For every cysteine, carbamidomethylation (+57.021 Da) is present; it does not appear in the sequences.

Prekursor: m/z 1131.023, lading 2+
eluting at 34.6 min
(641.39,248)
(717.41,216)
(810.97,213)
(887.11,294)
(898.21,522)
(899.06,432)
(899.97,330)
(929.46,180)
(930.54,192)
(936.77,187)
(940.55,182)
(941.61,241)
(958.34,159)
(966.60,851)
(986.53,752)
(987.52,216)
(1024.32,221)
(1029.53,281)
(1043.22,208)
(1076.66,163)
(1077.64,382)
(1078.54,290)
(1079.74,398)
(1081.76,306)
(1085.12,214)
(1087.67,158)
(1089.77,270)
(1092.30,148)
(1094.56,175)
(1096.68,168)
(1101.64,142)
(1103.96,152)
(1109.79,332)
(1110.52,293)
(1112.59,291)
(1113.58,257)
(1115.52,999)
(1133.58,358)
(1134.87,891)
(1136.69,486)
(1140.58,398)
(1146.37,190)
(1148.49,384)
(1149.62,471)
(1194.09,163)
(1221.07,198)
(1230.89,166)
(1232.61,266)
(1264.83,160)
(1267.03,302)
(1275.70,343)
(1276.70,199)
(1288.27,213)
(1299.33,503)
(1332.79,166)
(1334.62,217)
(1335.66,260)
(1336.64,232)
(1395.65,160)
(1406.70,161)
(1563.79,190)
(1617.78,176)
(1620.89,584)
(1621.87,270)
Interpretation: VDDPDVGPAYVFGPDASGGQAAR
Assignment confidence: 0.99
Formula: C98H145N27O35; Calculated mass: 2260.0396 Da; Share of listed intensity explained: 33%; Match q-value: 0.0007; From protein: Collagen alpha-1(XVIII) chain (COL18A1, F6XNR9); Location: 483-505
Annotated peaks: 641.39 (b6); 717.41 (y8); 810.97 (y17++); 929.46 (y10); 966.60 (y20++); 986.53 (y11); 987.52 (y11 iso1); 1024.32 (y21++); 1029.53 (b10); 1081.76 (y22++); 1110.52 (b11-H2O); 1133.58 (y12); 1232.61 (y13); 1275.70 (b12); 1276.70 (b12 iso1); 1332.79 (b13); 1395.65 (y14); 1563.79 (y16); 1620.89 (y17); 1621.87 (y17 iso1)

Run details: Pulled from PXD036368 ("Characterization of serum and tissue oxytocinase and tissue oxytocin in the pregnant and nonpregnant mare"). The sample was prepared from Equus caballus. For digestion, trypsin was used. The instrument was Orbitrap Fusion. Fragments were measured at unit resolution, so match them within 0.5 m/z.